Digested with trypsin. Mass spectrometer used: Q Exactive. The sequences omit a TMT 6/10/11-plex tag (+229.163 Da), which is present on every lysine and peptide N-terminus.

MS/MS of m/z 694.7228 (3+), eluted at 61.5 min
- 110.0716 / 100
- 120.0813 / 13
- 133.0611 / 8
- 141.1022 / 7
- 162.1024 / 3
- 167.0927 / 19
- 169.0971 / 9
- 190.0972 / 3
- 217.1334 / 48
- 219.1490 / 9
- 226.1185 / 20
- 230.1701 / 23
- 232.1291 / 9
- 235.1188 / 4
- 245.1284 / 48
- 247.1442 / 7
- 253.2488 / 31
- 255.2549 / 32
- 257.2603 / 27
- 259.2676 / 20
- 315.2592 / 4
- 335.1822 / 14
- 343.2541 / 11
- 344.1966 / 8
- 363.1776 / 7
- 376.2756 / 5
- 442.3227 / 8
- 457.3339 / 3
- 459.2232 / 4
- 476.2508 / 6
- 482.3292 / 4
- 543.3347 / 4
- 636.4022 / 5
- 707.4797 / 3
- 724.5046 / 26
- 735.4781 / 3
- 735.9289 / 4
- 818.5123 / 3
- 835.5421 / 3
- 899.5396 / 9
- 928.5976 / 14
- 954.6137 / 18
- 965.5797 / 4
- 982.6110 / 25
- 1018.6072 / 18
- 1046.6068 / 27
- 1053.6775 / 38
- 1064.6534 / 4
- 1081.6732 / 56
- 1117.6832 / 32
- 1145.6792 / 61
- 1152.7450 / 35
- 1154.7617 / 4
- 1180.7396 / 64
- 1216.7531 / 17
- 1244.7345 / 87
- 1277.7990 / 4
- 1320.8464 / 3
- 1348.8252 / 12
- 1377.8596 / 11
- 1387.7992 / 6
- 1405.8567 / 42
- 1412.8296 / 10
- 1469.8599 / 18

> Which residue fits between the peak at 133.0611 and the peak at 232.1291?
Gap of 99.0680 observed, consistent with residue mass 99.0684 for valine (V).

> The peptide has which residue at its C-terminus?
Residue: asparagine (N).

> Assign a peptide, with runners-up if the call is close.
LRPGVM[Oxidation]FVVPAGHPFVN (high, 90%) or LRP[Oxidation]GVMFVVPAGHPFVN (very low, 10%)
Localization is not certain.

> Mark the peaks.
133.0611 (y1 +N), 232.1291 (y2 +V), 476.2508 (y4 +PF), 343.2541 (b1 +L), 899.5396 (b6), 1046.6068 (b7 +F), 1145.6792 (b8 +V), 1244.7345 (b9 +V), 1412.8296 (b11 +PA), 1469.8599 (b12 +G), 459.2232 (y4-NH3), 482.3292 (b2-NH3), 636.4022 (b4-NH3), 735.4781 (b5-NH3), 835.5421 (b6-CH4SO), 982.6110 (b7-CH4SO), 1081.6732 (b8-CH4SO), 1180.7396 (b9-CH4SO), 1277.7990 (b10-CH4SO), 1348.8252 (b11-CH4SO), 1405.8567 (b12-CH4SO), 315.2592 (a1), 1018.6072 (a7), 1117.6832 (a8), 1216.7531 (a9), 226.1185 (PAG internal), 344.1966 (PFV internal), 363.1776 (PAGH internal), 110.0716 (immonium H), 120.0813 (immonium F), 230.1701 (whole tag)

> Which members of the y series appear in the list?
y1, y2 and y4.

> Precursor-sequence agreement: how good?
A theoretical m/z of 694.7222 puts the error at +0.9 ppm.

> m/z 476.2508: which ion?
m/z 476.2508 is identified as y4, representing the last 4 residues (PFVN), charge 1+.

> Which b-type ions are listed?
b1, b6, b7, b8, b9, b11 and b12.